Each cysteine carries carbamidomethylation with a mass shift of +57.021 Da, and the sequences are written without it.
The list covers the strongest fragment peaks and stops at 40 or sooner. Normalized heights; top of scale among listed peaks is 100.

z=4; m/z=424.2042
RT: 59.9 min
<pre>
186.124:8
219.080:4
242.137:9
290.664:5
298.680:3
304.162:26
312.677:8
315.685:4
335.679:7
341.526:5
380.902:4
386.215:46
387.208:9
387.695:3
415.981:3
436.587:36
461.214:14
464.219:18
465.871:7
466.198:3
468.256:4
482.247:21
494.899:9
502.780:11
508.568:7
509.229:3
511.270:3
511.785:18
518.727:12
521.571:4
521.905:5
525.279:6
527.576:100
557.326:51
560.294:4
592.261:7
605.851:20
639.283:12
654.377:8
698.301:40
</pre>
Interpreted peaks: y2 +ER at 304.162; y7++ at 461.214; y8++ +D at 518.727; y9++ +F at 592.261; y11++ +PD at 698.301; y11+++ at 465.871; y12+++ +K at 508.568; y13+++ +G at 527.576; b12+++ at 464.219; int. GK at 186.124
Candidate sequences:
- LGKPDFDCSRVDER - 0.99
Formula: C70H112N22O25S | Error: -0.8 ppm | Explained intensity: 42% | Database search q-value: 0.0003 | Source protein: FAD-linked sulfhydryl oxidase ALR (Gfer, P56213) | Protein positions: 174-187 | Species: Mus musculus | Measured neutral mass: 1692.788 Da

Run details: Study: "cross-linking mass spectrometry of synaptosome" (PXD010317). Source species: Mus musculus. Cross-linking mass spectrometry with the MS-cleavable cross-linker DSSO was used to map protein-protein interactions and complex architecture in synaptosome and microsome fractions from mouse hippocampus and cerebellum. Each preparation was fractionated by strong cation exchange and the later, higher-charged fractions were analysed by LC-MS. The sample: run type: fraction series; strain: C57BL/6; material: hippocampus; extract: synaptosome fraction; treatment: DSSO cross-linking; fraction: SCX fraction 19. Digestion enzyme: trypsin. Instrument: LTQ Orbitrap Elite; fragmentation: CID.